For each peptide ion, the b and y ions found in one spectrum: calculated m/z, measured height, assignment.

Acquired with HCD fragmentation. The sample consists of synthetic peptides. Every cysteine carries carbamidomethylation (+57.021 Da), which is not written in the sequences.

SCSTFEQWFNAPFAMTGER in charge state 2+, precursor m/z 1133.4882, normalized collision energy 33
175.119 22 y1+
248.070 21 b2+
304.162 3 y2+
335.102 5 b3+
361.183 11 y3+
436.150 3 b4+
462.231 17 y4+
583.218 4 b5+
593.271 16 y5+
664.308 11 y6+
712.261 4 b6+
811.377 6 y7+
840.319 3 b7+
908.429 100 y8+
979.467 39 y9+
1026.399 4 b8+
1093.510 62 y10+
1240.578 80 y11+
1426.657 57 y12+
1554.716 24 y13+
1683.758 16 y14+
1830.827 7 y15+

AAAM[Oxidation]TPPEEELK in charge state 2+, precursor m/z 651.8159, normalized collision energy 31
143.081 19 b2+
147.113 100 y1+
214.119 23 b3+
260.197 14 y2+
361.154 7 b4+
389.239 47 y3+
421.219 10 y7++
462.202 8 b5+
545.260 2 y9++
580.779 3 y10++
616.297 37 y11++
647.325 3 y5+
744.377 10 y6+
841.430 92 y7+
942.478 26 y8+
1043.435 1 b10+
1089.513 2 y9+
1160.550 2 y10+
1231.588 1 y11+

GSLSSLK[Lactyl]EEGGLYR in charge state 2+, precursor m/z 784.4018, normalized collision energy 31
145.061 15 b2+
175.119 98 y1+
258.145 35 b3+
338.182 19 y2+
345.177 8 b4+
451.266 11 y3+
508.288 14 y4+
512.259 17 y8++
545.293 6 b6+
565.309 61 y5+
568.801 4 y9++
612.317 10 y10++
694.352 41 y6+
697.346 11 b13++
712.375 13 y12++
745.409 4 b7+
755.891 2 y13++
823.394 83 y7+
1023.511 100 y8+
1060.516 28 b10+
1117.537 51 b11+
1136.595 48 y9+
1223.627 23 y10+
1230.621 3 b12+
1310.659 36 y11+
1393.685 5 b13+

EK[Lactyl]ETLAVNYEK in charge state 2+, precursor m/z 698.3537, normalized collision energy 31
147.113 28 y1+
276.155 15 y2+
330.166 40 b2+
422.227 1 b7++
439.219 42 y3+
459.209 15 b3+
479.248 1 b8++
553.262 57 y4+
560.256 4 b4+
633.832 3 y10++
652.330 35 y5+
673.340 6 b5+
723.367 100 y6+
744.377 2 b6+
836.451 38 y7+
937.499 40 y8+
1066.542 73 y9+

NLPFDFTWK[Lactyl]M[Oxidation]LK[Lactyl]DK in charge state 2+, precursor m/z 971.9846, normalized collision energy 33
147.113 24 y1+
228.134 42 b2+
262.140 61 y2+
325.187 37 b3+
462.256 86 y3+
554.789 4 y7++
575.340 63 y4+
722.375 76 y5+
734.351 6 b6+
858.421 34 y12++
922.491 87 y6+
1108.571 100 y7+
1209.618 86 y8+
1356.687 53 y9+
1471.714 67 y10+
1618.782 30 y11+
1715.835 45 y12+

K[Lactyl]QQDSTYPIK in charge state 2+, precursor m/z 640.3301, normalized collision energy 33
147.113 31 y1+
260.197 9 y2+
329.182 46 b2+
357.250 100 y3+
412.213 2 y7++
457.241 9 b3+
520.313 19 y4+
572.267 8 b4+
621.361 6 y5+
659.299 3 b5+
708.393 21 y6+
760.347 4 b6+
823.420 26 y7+
923.411 6 b7+
951.478 68 y8+
1079.537 20 y9+

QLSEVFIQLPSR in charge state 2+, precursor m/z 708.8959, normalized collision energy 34
175.119 50 y1+
242.150 22 b2+
329.182 9 b3+
357.219 100 y6++
359.204 5 y3+
458.225 5 b4+
600.346 7 y5+
713.430 6 y6+
860.499 11 y7+
959.567 7 y8+
1175.642 14 y10+

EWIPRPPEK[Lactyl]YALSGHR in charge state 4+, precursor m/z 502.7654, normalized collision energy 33
156.593 2 y2++
175.119 32 y1+
185.103 8 y3++
214.122 2 y6+++
228.619 7 y4++
285.161 9 y5++
312.178 9 y2+
316.129 19 b2+
320.680 5 y6++
335.182 1 y8+++
369.199 25 y3+
390.214 3 b6++
402.212 3 y7++
442.898 1 y11+++
456.231 100 y4+
503.261 23 b8++
527.283 15 y13+++
569.315 73 y5+
603.319 1 b9++
615.317 5 y10++
640.353 67 y6+
663.844 29 y11++
741.894 5 y12++
790.421 32 y13++
803.416 41 y7+
1003.532 5 y8+
1005.515 3 b8+
1132.575 2 y9+

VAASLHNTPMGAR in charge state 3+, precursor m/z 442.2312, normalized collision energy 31
171.113 47 b2+
175.119 14 y1+
242.150 3 b3+
246.156 1 y2+
266.139 3 y5++
290.166 1 b6++
303.178 7 y3+
316.663 1 y6++
329.182 2 b4+
347.188 1 b7++
434.218 12 y4+
442.214 100 y8++
498.756 9 y9++
531.271 35 y5+
540.269 1 b11++
542.272 11 y10++
575.787 1 b12++
577.790 51 y11++
613.309 51 y12++
632.318 22 y6+
693.368 1 b7+
746.361 48 y7+
794.416 1 b8+
883.420 20 y8+
996.504 2 y9+
1083.536 1 y10+

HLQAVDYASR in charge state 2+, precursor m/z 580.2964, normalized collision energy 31
175.119 19 y1+
251.150 100 b2+
262.151 4 y2+
333.188 3 y3+
355.677 1 y6++
379.209 8 b3+
450.246 4 b4+
455.225 1 y8++
496.251 21 y4+
511.767 2 y9++
549.314 2 b5+
611.278 10 y5+
664.341 4 b6+
710.347 9 y6+
781.384 24 y7+
827.405 1 b7+
898.442 2 b8+
909.442 69 y8+
1022.527 29 y9+

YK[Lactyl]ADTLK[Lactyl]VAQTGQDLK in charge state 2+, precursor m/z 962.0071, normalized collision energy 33
147.113 24 y1+
260.197 25 y2+
364.187 97 b2+
375.224 15 y3+
435.224 43 b3+
503.282 8 y4+
550.251 14 b4+
560.304 51 y5+
651.298 8 b5+
661.352 57 y6+
764.383 10 b6+
789.410 25 y7+
860.447 100 y8+
959.516 98 y9+
964.499 5 b7+
1159.632 79 y10+
1272.716 25 y11+
1373.763 19 y12+
1488.790 29 y13+
1559.828 66 y14+

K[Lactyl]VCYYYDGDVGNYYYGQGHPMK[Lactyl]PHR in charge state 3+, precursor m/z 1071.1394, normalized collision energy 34
175.119 100 y1+
300.192 53 b2+
409.231 63 y3+
609.347 20 y4+
837.440 100 y6+
938.931 22 y15++
974.499 23 y7+
1031.520 61 y8+
1379.664 23 y11+